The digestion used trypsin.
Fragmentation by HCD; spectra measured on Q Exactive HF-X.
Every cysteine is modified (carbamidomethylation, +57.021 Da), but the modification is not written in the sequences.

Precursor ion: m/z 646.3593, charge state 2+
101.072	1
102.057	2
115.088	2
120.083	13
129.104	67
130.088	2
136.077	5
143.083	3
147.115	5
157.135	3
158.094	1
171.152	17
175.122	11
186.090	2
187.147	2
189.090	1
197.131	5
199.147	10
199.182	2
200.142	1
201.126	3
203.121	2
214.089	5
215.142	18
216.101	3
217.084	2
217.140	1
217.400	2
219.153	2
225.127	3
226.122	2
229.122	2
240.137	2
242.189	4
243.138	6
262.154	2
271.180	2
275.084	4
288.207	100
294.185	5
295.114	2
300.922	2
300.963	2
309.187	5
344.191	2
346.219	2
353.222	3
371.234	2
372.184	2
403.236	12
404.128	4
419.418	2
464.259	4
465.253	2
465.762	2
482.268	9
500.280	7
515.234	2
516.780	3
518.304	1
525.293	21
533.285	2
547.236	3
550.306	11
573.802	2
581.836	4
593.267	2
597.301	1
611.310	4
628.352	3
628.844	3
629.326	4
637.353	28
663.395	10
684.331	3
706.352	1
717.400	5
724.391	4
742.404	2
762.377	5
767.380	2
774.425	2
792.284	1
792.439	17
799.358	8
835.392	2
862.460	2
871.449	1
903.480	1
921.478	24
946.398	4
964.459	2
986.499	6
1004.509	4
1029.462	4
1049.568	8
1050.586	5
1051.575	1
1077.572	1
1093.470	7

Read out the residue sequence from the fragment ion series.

With a charge of 2+, the precursor at m/z 646.3593 amounts to 1290.704 Da as a neutral molecule.

The y ions, taken from the C-terminus, build up from water plus a proton (19.018):
y1 175.122: +156.104 = R
y2 288.207: +113.085 = L/I
y3 403.236: +115.029 = a gap consistent with D
y4 550.306: +147.070 = F
y5 663.395: +113.089 = L/I
y6 792.439: +129.044 = E
y7 921.478: +129.039 = E
y8 1049.568: +128.090 = K
Interval from the last y ion to the full peptide (MH+): 242.14 = a gap, perhaps E + L/I, or K + N

b ions read from the N-terminal end; the starting point is a proton (1.007):
b2 243.138: +242.131 = a gap, perhaps E + L/I, or K + N
b3 371.234: +128.096 = K
b4 500.280: +129.046 = E
b5 629.326: +129.046 = E
b6 742.404: +113.078 = L/I
b8 1004.509: +262.105 = a gap, perhaps D + F
Difference between MH+ less water and the last b ion: 269.19 = a gap, perhaps L/I + R

Result: <242.131>KEELF<115.029>LR, incomplete where a mass is shown. I and L are not distinguished.

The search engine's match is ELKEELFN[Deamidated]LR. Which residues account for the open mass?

242.131 = EL (calculated 242.127)
115.029 = N[Deamidated] (calculated 115.027)
Its calculated mass is 1290.682 Da, and the precursor gives 1290.704.

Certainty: very high, 99%
Peaks accounted for:
a1	102.057
imm. F	120.083
y1-NH3	158.094
y1	175.122
internal N[Deamidated]L-CO	201.126
a2	215.142
b2-H2O	225.127
internal N[Deamidated]L	229.122
internal LK	242.189
b2	243.138
y2-NH3	271.180
y2	288.207
b3-H2O	353.222
b3	371.234
internal EEL	372.184
y3	403.236
b4-H2O	482.268
b4	500.280
y8-NH3 2+	516.780
y8 2+	525.293
y4-NH3	533.285
y4	550.306
y9 2+	581.836
b5-H2O	611.310
b5	629.326
p-H2O 2+	637.353
y5	663.395
b6-H2O	724.391
b6	742.404
y6-H2O	774.425
y6	792.439
y7-H2O	903.480
y7	921.478
b8-H2O	986.499
b8	1004.509
y8	1049.568